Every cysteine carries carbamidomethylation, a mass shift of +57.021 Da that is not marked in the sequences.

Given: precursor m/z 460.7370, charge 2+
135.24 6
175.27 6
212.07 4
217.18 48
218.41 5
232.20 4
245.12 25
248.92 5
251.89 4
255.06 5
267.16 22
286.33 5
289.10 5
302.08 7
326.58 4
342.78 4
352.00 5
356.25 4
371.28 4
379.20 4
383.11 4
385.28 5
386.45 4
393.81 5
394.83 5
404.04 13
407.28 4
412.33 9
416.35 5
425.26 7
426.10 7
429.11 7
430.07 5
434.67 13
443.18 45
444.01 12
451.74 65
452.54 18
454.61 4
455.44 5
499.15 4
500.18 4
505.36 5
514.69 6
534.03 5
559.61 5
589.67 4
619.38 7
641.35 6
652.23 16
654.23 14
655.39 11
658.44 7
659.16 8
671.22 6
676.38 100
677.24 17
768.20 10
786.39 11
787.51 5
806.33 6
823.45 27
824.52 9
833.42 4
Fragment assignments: 267.16 is y2 +NK(+6.02); 404.04 is y3 +H; 505.36 is y4 +T; 619.38 is y5 +N; 676.38 is y6 +G; 823.45 is y7 +F; 412.33 is y7^2; 245.12 is b2 +PF; 302.08 is b3 +G; 416.35 is b4 +N; 654.23 is b6 +TH; 768.20 is b7 +N; 659.16 is y6-17; 806.33 is y7-17; 499.15 is b5-18; 217.18 is a2; 451.74 is parent-18^2; 677.24 is y6 isotope; 824.52 is y7 isotope
Candidate: PFGNTHNK(+6.02)
Conf.: high
Mods: a heavy SILAC label on K8
Elemental formula: C34[13C]6H59N13O12
Mass error: -1.4 ppm
Share of listed intensity explained: 56%
Bond coverage: 7 of 7
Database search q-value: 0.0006
Taxon: Mus musculus
Order taken from the database: none

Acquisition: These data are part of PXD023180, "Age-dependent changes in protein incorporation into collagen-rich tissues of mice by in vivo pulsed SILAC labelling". Sample source (organism): Mus musculus. Sample conditions: treatment: pulsed SILAC heavy lysine diet. Enzyme used for proteolysis: trypsin. Fragmentation: CID. Fragments were measured at unit resolution, so match them within 0.5 m/z.